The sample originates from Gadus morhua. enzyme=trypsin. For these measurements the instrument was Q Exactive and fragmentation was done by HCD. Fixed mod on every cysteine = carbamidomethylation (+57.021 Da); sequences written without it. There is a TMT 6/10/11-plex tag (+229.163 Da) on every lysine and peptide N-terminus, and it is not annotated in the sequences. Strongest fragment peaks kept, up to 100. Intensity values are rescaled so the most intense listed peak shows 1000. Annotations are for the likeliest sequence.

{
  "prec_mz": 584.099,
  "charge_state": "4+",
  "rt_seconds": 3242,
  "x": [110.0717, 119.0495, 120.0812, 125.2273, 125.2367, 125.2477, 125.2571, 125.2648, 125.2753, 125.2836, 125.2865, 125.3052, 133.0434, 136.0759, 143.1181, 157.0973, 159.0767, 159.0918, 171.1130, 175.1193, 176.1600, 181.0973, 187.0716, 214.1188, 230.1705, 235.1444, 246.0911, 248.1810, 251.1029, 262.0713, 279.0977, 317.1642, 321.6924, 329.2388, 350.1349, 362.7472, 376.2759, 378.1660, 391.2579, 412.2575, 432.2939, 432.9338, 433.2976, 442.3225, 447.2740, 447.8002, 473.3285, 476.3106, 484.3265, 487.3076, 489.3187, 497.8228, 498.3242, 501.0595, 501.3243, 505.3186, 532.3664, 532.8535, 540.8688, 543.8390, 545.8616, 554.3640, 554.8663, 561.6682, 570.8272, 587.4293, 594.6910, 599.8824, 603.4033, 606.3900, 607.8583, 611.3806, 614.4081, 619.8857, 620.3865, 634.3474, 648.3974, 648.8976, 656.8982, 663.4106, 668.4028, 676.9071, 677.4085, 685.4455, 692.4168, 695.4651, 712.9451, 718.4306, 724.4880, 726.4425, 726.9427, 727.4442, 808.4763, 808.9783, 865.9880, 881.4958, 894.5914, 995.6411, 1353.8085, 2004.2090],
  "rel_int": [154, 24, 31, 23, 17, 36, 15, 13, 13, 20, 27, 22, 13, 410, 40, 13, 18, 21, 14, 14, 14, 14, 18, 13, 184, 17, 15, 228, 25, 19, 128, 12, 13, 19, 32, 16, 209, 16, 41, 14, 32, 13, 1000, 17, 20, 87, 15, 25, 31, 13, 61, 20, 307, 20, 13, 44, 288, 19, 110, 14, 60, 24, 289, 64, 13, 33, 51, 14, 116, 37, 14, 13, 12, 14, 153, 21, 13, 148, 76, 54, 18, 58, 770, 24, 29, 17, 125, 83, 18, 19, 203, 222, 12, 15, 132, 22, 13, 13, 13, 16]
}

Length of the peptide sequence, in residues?
16 residues in total.

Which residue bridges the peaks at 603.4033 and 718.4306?
A residue mass of 115.0269, that of aspartate (D), matches the observed gap of 115.0273.

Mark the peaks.
376.28 y1 +K, 433.30 y2 +G, 532.37 y3 +V, 603.40 y4 +A, 718.43 y5 +D, 881.50 y6 +Y, 587.43 b1 +K, 724.49 b2 +H, 362.75 b2^2, 391.26 b3^2 +G, 894.59 b4 +I, 447.80 b4^2, 995.64 b5 +T, 498.32 b5^2, 554.87 b6^2 +I, 620.39 b7^2 +M, 648.90 b8^2 +G, 432.93 b8^3, 1353.81 b9 +G, 677.41 b9^2, 726.94 b10^2 +V, 808.48 b11^2 +Y, 865.99 b12^2 +D, 489.32 b5-H2O^2, 545.86 b6-H2O^2, 611.38 b7-H2O^2, 668.40 b9-H2O^2, 143.12 int GI-CO, 157.10 int GV, 159.08 int DA-CO, 171.11 int GI, 187.07 int DA, 214.12 int GGV, 246.09 int MGG, 251.10 int YD-CO, 279.10 int YD, 350.13 int YDA, 378.17 int VYD, 110.07 imm(H), 136.08 imm(Y), 230.17 whole tag, 727.44 b10^2 13C, 808.98 b11^2 13C

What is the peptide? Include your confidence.
KHGITIMGGVYDAVGK, secure, 99%

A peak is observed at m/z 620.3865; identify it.
m/z: 620.3865 | Ion: b7^2 | Description: the first 7 residues (KHGITIM), charge 2+

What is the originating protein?
Hemoglobin alpha chain (B3F9K4), residues 97 to 112 (other genes whose proteins hold it: 27).

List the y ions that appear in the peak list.
y1, y2, y3, y4, y5 and y6.